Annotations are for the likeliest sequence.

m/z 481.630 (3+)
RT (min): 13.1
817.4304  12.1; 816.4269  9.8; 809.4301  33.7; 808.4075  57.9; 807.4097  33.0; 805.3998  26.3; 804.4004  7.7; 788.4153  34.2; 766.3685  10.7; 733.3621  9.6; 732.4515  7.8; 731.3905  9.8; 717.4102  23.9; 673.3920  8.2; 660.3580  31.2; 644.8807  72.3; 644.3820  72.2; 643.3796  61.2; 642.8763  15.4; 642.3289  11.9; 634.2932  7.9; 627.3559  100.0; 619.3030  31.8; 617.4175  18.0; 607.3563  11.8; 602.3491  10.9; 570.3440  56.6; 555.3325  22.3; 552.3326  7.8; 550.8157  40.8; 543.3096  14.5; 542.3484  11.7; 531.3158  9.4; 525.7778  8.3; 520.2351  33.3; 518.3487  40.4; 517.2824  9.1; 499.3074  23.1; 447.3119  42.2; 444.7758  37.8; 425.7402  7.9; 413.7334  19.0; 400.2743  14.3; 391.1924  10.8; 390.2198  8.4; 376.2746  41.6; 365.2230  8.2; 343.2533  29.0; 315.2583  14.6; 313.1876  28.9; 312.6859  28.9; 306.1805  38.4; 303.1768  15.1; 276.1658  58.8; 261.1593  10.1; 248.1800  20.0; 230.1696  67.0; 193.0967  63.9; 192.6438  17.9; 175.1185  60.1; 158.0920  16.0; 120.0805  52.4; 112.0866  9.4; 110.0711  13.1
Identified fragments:
ion	m/z
whole tag	230.1696
y2	447.3119
y1	376.2746
y8²⁺	550.8157
y3	518.3487
y6²⁺	444.7758
b5-NH3	809.4301
b1	343.2533
b3	555.3325
b5²⁺	413.7334
y4	617.4175
a1	315.2583
Imm-R-NH3	112.0866
Top hit: (+229.16)-IPDRDVAAK(+229.16), 99%
Elemental formula: C58[13C]8H113N15[15N]2O18 | Protein: 6-phosphofructo-2-kinase 1-like protein (CTHT_0008350, G0S011) | Location: 141-149 | Protein's organism: Chaetomium thermophilum | Precursor neutral mass: 1441.868 Da

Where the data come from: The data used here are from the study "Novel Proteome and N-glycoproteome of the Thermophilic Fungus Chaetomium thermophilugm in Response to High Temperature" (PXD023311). In terms of species, the sample is from Thermochaetoides thermophila. Experimental condition: strain: CGMCC 3.17990; material: mycelium; medium: CCM medium; time: 3 days growth; temperature: 30, 50 and 55 °C mixed in one TMT set; fraction: 3. The enzyme used for digestion was trypsin. How were the spectra acquired? On Q Exactive Plus, using HCD.